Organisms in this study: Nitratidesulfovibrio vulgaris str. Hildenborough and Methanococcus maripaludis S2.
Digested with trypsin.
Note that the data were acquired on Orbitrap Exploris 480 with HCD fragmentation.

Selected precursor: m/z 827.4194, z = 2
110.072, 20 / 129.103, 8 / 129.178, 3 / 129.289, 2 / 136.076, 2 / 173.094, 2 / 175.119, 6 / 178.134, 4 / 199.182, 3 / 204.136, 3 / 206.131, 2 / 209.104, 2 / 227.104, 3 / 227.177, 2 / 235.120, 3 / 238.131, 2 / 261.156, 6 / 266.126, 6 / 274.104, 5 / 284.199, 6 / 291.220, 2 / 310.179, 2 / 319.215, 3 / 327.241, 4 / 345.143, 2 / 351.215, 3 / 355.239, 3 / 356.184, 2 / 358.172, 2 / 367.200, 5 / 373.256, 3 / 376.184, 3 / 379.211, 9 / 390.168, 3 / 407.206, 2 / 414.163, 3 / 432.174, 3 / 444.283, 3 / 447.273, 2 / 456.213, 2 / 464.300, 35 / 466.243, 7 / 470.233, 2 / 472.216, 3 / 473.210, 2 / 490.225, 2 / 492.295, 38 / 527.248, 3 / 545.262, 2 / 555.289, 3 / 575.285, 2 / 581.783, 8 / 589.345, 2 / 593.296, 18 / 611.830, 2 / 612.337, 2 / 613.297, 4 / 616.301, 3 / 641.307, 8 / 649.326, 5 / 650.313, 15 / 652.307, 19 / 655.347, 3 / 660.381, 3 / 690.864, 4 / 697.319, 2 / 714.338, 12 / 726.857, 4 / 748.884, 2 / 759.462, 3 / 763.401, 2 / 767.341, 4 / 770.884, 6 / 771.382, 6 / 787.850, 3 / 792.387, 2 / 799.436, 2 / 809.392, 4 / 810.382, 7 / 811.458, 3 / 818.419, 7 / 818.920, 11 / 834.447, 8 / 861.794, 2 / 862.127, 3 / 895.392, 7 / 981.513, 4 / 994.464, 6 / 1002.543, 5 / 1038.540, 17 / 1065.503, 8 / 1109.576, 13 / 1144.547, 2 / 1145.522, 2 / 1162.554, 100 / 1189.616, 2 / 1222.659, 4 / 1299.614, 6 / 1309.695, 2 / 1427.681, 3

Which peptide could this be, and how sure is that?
{"ILGAHPAVQDGEAGYR": 0.90}

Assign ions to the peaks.
1162.554 = y11 | 492.295 = b5 | 464.300 = a5 | 110.072 = immonium H | 652.307 = y6 | 650.313 = y12(2+) | 714.338 = y14(2+) | 818.920 = parent-NH3(2+) | 379.211 = internal LGAH | 641.307 = y12-H2O(2+) | 581.783 = y11(2+) | 1065.503 = y10 | 466.243 = y4 | 818.419 = parent-H2O(2+) | 895.392 = y8 | 771.382 = y15(2+) isotope | 284.199 = b3 | 175.119 = y1 | 994.464 = y9 | 770.884 = y15(2+) | 1299.614 = y12 | 266.126 = internal GAH | 1002.543 = b10 | 327.241 = a4 | 767.341 = y7 | 355.239 = b4 | 759.462 = b8 | 1427.681 = y14 | 199.182 = a2 | 235.120 = internal HP | 660.381 = b7 | 227.177 = b2 | 209.104 = internal AH | 136.076 = immonium Y | 1145.522 = y11-NH3 | 1144.547 = y11-H2O | 589.345 = b6